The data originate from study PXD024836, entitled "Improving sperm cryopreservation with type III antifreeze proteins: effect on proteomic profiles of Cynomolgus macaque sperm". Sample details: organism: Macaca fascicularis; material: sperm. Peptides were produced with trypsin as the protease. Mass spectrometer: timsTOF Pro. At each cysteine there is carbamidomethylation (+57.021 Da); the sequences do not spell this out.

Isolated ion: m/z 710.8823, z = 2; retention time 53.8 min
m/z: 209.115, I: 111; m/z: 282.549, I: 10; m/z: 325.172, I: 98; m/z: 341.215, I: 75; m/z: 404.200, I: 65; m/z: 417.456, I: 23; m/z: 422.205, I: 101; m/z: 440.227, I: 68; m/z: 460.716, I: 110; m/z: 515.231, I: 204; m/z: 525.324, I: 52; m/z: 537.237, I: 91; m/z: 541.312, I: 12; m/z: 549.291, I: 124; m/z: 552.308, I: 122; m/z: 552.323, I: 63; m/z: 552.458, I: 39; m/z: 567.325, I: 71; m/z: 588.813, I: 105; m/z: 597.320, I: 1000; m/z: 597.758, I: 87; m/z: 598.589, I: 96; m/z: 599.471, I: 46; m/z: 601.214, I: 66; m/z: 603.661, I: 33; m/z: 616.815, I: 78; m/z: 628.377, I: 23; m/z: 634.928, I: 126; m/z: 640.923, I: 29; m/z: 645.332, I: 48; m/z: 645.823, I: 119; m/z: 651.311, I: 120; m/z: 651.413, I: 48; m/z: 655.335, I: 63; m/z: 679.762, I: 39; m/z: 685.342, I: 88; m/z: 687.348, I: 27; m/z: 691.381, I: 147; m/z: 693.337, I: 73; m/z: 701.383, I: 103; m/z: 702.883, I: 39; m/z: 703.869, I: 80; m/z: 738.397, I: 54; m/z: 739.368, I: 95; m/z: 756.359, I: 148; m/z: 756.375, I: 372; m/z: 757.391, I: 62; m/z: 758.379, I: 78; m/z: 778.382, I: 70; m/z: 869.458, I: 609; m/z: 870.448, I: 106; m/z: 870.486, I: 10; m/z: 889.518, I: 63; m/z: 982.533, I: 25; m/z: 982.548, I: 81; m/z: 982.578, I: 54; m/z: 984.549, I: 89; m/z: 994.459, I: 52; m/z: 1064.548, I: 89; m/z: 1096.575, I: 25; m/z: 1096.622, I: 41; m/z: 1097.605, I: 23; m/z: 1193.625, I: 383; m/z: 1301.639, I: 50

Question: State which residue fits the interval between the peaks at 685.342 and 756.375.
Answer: The residue matching the gap of 71.033 is alanine (A), residue mass 71.037.

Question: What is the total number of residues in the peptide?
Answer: 13 residues in total.

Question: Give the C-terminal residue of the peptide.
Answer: K (lysine).

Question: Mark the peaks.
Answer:
597.320,y11++
869.458,y8
1193.625,y11
756.375,y7
515.231,y4
552.308,b5
645.823,y12-NH3++
588.813,y11-NH3++
422.205,b4-NH3
739.368,y7-NH3
685.342,y6
982.548,y9
341.215,internal-NLL
889.518,b9-NH3
1096.575,y10

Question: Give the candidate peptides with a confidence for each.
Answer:
- LNPNLLAGIHCAK, confident, 99%

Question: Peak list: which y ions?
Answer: y4, y6, y7, y8, y9, y10 and y11.

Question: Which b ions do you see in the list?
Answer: b5.

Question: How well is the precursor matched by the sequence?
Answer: The theoretical m/z is 710.8901, which gives an error of -11.0 ppm.

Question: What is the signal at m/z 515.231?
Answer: For m/z 515.231, the assignment is y4: the last 4 residues (HCAK), charge 1+.